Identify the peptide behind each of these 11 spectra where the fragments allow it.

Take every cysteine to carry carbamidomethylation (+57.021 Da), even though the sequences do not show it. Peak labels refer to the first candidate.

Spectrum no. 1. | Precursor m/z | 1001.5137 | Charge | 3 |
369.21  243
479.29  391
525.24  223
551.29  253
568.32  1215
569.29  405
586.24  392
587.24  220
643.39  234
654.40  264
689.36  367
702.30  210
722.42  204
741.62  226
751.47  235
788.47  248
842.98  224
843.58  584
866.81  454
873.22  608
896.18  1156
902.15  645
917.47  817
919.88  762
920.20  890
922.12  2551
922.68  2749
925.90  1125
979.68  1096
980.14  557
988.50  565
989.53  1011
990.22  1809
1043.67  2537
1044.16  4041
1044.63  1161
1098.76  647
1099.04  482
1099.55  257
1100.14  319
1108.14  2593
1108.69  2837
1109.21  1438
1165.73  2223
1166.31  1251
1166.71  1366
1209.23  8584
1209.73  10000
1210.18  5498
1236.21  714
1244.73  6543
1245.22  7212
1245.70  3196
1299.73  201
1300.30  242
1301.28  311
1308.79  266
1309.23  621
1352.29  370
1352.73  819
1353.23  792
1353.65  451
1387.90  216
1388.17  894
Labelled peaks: y10+ 1098.76, y16++ 842.98, y18++ 922.12, y22++ 1108.14, y23++ 1165.73, y24++ 1209.23, y25++ 1244.73, y26++ 1308.79, y27++ 1352.29, y28++ 1388.17, y28+++ 925.90, b6+ 586.24, b8+ 788.47, b9+ 917.47, b4-H2O+ 369.21, b6-H2O+ 568.32, y19++ or b21-H2O++ 979.68, y21++ or b22-H2O++ 1043.67
First choice: EVASQASDEAGDGTTTATVLAQAIIREGIK - fairly high, 90%
Cleavages seen: 11 of 29
From protein: Chaperonin GroEL (groEL, A0A1E7YW66)
Precursor neutral mass: 3001.519 Da

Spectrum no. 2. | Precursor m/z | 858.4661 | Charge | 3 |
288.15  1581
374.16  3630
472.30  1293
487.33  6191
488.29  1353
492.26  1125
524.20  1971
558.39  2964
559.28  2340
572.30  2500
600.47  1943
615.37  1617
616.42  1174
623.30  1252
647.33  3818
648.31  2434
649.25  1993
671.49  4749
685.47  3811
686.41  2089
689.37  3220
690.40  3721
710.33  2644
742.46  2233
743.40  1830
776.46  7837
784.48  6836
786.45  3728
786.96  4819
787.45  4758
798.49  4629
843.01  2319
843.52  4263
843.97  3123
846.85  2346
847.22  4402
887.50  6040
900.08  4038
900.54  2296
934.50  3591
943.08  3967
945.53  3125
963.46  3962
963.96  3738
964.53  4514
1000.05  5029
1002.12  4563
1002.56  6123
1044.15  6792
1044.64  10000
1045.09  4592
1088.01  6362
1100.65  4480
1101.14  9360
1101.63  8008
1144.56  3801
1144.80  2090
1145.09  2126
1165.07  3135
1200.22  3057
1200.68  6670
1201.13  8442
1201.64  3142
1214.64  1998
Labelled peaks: y3+ 374.16, y4+ 487.33, y5+ 558.39, y6+ 689.37, y7+ 776.46, y9+ 1002.56, b5+ 572.30, b15++ 786.45, b16++ 843.01, b18++ 943.08, b20++ 1044.15, b21++ 1100.65, b22++ 1165.07, b23++ 1200.22, y4+ 13C 488.29
First choice: ELDTLLSTGEQVTIALLSMALQAR - fairly high, 90%
Cleavages seen: 10 of 23
Precursor neutral mass: 2572.376 Da

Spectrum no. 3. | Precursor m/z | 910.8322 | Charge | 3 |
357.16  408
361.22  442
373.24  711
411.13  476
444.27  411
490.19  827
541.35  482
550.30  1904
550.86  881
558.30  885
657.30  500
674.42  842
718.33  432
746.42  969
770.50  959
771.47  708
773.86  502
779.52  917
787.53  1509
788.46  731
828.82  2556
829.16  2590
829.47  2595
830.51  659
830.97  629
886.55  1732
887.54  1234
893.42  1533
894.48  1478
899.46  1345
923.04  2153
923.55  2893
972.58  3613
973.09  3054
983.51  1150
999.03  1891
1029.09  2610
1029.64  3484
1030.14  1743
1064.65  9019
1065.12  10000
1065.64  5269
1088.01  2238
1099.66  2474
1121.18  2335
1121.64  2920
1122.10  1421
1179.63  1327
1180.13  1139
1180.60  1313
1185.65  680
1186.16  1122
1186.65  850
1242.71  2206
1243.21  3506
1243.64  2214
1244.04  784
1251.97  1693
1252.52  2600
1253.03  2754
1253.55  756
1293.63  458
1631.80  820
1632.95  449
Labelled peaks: y3+ 373.24, y8++ 444.27, y10+ 1099.66, y10++ 550.30, y18++ 972.58, y19++ 1029.09, y20++ 1064.65, y21++ 1121.18, y22++ 1185.65, y23++ 1242.71, y23+++ 829.16, b3+ 361.22, b4+ 490.19, b6+ 674.42, b7+ 787.53, b8+ 886.55, b15+ 1631.80, b22++ 1179.63, b6-NH3+ 657.30, b7-NH3+ 770.50, b7+ 13C 788.46, b15+ 13C 1632.95
First choice: FVNEIALVGQAFVKDPDRSVGDLLK - high, 99%
Cleavages seen: 10 of 24
From protein: Elongation factor Ts (tsf, A0A1E7YJL2)
Precursor neutral mass: 2729.475 Da

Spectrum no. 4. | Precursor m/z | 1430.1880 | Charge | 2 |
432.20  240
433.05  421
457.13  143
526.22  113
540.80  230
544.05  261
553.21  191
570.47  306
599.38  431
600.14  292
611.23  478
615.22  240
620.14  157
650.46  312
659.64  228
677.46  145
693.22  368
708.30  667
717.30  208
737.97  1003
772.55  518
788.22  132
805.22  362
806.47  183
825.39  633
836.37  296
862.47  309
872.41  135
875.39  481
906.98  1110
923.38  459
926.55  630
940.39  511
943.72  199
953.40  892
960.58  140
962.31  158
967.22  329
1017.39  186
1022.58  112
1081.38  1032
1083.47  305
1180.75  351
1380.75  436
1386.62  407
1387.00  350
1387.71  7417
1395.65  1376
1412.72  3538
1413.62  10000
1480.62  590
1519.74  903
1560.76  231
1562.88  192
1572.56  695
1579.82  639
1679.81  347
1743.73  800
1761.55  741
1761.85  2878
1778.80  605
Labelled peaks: y9+ 1081.38, y17++ 940.39, b6+ 693.22, b17+ 1778.80, b15-H2O+ 1560.76, b17-NH3+ 1761.85
First choice: TAEDYLGETVTEAVVTVPAYFNDAQR - low, 60%
Precursor neutral mass: 2858.361 Da

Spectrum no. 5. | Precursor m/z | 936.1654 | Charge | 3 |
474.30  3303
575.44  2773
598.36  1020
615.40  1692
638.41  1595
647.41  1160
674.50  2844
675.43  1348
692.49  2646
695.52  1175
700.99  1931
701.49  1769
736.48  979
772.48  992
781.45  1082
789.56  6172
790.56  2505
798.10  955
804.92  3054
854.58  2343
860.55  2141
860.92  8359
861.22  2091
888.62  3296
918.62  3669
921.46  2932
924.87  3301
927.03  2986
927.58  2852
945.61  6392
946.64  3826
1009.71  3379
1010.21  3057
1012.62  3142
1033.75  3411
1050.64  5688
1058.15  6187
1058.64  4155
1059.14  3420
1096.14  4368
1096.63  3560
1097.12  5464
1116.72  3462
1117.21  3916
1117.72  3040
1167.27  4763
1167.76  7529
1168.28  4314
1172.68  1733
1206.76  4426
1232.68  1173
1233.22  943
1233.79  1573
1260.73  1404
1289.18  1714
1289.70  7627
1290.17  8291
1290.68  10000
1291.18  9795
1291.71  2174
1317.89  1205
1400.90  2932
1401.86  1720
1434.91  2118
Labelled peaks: y4+ 474.30, y5+ 575.44, y6+ 674.50, y8+ 888.62, y9+ 945.61, y10+ 1058.64, y23++ 1233.22, b9+ 1033.75, b19++ 1009.71, b21++ 1116.72, b22++ 1167.27, y7-NH3+ 772.48, y9-H2O+ 927.58, b6-H2O+ 692.49, b11-NH3+ 1260.73, y6+ 13C 675.43, y9+ 13C 946.64
First choice: LEVPDRPIIPFIEGDGIGVDVTPAMR - fairly high, 90%
Cleavages seen: 9 of 25
Precursor neutral mass: 2805.474 Da

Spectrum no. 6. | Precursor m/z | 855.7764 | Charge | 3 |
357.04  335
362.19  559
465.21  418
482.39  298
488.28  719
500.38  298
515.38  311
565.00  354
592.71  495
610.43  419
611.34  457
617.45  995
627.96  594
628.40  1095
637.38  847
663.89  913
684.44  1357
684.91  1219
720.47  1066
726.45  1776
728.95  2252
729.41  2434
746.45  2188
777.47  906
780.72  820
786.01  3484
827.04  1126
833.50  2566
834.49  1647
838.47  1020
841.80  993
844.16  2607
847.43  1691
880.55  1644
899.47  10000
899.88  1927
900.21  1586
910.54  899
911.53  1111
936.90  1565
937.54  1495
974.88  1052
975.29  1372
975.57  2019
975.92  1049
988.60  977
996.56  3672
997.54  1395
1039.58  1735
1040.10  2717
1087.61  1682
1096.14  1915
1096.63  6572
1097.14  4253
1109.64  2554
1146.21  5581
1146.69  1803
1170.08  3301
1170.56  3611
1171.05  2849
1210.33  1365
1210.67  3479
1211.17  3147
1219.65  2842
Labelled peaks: y4+ 488.28, y5+ 617.45, y6+ 746.45, y7+ 833.50, y8+ 996.56, y9+ 1109.64, b13++ 728.95, b16++ 910.54, b17++ 975.29, b19++ 1096.14, b21++ 1210.33, b11-H2O++ 627.96, b6-NH3+ or b12-H2O++ 684.44, b18++ or b9-NH3+ 1039.58, y7+ 13C 834.49
First choice: MNARVEELLDTIAIYSEELVEK - fairly high, 90%
Cleavages seen: 8 of 21
Precursor neutral mass: 2564.307 Da

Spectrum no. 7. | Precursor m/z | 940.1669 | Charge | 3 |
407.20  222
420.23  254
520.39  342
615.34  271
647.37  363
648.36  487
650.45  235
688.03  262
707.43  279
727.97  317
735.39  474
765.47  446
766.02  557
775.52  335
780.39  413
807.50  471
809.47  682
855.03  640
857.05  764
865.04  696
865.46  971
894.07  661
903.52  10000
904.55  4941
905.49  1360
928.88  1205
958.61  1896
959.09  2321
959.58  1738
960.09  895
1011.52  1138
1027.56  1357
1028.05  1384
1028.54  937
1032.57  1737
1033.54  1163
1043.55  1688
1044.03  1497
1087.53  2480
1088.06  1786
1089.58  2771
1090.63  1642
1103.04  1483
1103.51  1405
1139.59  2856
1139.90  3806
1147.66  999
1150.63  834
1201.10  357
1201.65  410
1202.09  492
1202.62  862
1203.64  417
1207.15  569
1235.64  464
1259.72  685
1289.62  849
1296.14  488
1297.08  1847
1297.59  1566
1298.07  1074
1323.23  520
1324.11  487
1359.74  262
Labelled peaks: y4+ 520.39, y5+ 648.36, y8+ 903.52, y9+ 1032.57, y10+ 1089.58, y11+ 1202.62, y12+ 1289.62, y15++ 780.39, b13+ 1259.72, b16++ 765.47, b18++ 865.46, b19++ 894.07, b20++ 958.61, y8+ 13C 904.55, y9+ 13C 1033.54, y10+ 13C 1090.63, y11+ 13C 1203.64
First choice: GHLVNIGEAVGVIAAQSIGEPGTQLTMR - fairly high, 90%
Cleavages seen: 8 of 27
From protein: DNA-directed RNA polymerase subunit beta' (rpoC, A0A1E7YXM4)
Precursor neutral mass: 2817.479 Da

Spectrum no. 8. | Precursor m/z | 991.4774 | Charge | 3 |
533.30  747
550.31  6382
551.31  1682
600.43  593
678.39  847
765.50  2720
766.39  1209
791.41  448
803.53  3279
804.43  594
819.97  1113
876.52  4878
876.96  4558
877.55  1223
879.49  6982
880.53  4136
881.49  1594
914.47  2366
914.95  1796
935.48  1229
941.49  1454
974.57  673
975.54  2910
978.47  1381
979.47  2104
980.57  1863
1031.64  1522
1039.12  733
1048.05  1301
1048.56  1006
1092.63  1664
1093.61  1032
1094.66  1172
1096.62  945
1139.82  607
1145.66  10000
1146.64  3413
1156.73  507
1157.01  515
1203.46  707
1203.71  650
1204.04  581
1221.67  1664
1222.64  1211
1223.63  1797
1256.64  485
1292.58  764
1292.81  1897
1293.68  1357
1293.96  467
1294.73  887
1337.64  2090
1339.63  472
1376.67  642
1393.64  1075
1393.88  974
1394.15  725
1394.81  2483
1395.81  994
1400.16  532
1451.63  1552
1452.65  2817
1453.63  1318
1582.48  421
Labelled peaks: y4+ 550.31, y5+ 678.39, y6+ 765.50, y7+ 879.49, y8+ 978.47, y9+ 1092.63, y10+ 1221.67, y12+ 1451.63, y15++ 914.47, b7+ 803.53, b11+ 1145.66, b12+ 1292.81, b13+ 1393.88, b16++ 876.52, y4-NH3+ 533.30, b13-NH3+ 1376.67, y4+ 13C 551.31, y6+ 13C 766.39, b7+ 13C 804.43, y7+ 13C 880.53, y9+ 13C 1093.61, b11+ 13C 1146.64, y10+ 13C 1222.64, b12+ 13C 1293.68
First choice: AVYEALRGGLDFTKDDENVNSQPFMR - fairly high, 90%
Cleavages seen: 12 of 25
From protein: Ribulose bisphosphate carboxylase large chain (cbbL, A0A1E7YS71)
Precursor neutral mass: 2971.410 Da

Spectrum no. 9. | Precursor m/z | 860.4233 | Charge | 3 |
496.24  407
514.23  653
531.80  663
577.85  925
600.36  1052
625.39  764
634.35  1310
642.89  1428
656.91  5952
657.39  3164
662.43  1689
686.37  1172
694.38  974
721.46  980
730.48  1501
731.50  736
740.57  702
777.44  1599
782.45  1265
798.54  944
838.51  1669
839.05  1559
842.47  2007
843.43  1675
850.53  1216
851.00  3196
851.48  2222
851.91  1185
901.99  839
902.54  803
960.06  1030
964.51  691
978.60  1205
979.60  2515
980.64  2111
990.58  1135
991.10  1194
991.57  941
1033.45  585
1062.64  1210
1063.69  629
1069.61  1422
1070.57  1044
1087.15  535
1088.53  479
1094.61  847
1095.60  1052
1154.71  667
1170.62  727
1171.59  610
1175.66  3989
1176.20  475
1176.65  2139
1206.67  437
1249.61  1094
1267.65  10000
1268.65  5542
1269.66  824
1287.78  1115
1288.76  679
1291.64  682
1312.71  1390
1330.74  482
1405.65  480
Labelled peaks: y6+ 782.45, y9+ 1069.61, y10+ 1170.62, y11+ 1267.65, y15++ 851.00, y16++ 901.99, b5+ 662.43, b6+ 777.44, b8++ 496.24, b9+ 1062.64, b9++ 531.80, b10+ 1175.66, b11+ 1312.71, b11++ 656.91, b16+++ 600.36, b19++ 1087.15, y11-H2O+ 1249.61, y11-H2O++ 625.39, y15-H2O++ 842.47, y11++ or a5+ 634.35, b9+ 13C 1063.69, y9+ 13C 1070.57, y10+ 13C 1171.59, y11+ 13C 1268.65
First choice: KRDFDDTIAIHPTSAEEFVTMR - high, 99%
Cleavages seen: 11 of 21
Precursor neutral mass: 2578.248 Da

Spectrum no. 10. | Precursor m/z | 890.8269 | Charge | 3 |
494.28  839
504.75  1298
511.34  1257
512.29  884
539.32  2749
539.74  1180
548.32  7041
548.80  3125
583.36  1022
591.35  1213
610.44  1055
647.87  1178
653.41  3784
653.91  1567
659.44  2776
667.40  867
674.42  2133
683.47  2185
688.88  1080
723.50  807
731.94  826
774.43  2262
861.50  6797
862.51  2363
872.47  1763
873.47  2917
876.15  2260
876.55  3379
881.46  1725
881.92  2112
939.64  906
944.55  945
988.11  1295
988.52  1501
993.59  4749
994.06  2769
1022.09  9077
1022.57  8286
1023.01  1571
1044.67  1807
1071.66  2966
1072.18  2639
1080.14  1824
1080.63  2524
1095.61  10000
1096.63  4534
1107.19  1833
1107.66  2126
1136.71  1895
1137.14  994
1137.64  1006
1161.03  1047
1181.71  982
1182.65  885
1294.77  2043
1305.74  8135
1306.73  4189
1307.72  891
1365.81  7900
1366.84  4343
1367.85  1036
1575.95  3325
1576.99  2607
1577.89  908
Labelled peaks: y7+ 659.44, y8+ 774.43, y9+ 861.50, y11+ 1095.61, y11++ 548.32, y13+ 1305.74, y13++ 653.41, y14++ 688.88, y18++ 944.55, y19++ 988.52, y20++ 1044.67, y21++ 1080.14, y22++ 1136.71, b6+ 583.36, b9+ 939.64, b11+ 1181.71, b11++ 591.35, b12+ 1294.77, b12++ 647.87, b13+ 1365.81, b13++ 683.47, b14++ 731.94, b15+ 1575.95, b5-H2O+ 494.28, b13-H2O++ 674.42, y9+ 13C 862.51, y11+ 13C 1096.63, b11+ 13C 1182.65, y13+ 13C 1306.73, b13+ 13C 1366.84, b15+ 13C 1576.99
First choice: TPSLLALSRQNLAPLPHSDATIAGAR - high, 99%
Cleavages seen: 14 of 25
From protein: Transketolase (BAE27_14770, A0A1E7YWH2)
Precursor neutral mass: 2669.459 Da

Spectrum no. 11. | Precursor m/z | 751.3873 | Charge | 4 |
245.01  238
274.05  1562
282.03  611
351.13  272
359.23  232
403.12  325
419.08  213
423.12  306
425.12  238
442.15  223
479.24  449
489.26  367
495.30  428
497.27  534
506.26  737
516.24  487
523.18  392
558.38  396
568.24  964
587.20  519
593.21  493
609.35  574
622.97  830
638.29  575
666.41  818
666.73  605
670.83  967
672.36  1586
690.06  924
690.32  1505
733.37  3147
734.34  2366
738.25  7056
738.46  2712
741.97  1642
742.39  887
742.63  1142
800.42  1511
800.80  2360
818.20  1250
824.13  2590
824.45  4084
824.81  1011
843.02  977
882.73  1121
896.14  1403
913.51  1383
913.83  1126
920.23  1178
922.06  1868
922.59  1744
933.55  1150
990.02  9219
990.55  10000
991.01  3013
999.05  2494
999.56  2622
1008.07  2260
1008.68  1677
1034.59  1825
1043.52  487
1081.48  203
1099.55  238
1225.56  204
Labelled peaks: y14++ 741.97, y16++ 843.02, y18++ 922.06, y20++ 1008.07, y20-H2O++ 999.05, y21-H2O++ 1034.59, b5-H2O+ 497.27, b6-H2O+ 568.24, a4+ 359.23, a6+ 558.38
First choice: EVASQASDEAGDGTTTATVLAQAIIREGIK - low, 60%
Precursor neutral mass: 3001.520 Da

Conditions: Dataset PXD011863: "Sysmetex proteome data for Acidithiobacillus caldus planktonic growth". Material from Acidithiobacillus caldus was analysed. Digestion of the proteins employed trypsin. MS/MS acquired on LTQ Orbitrap Elite. Fragment tolerance: 0.5 m/z.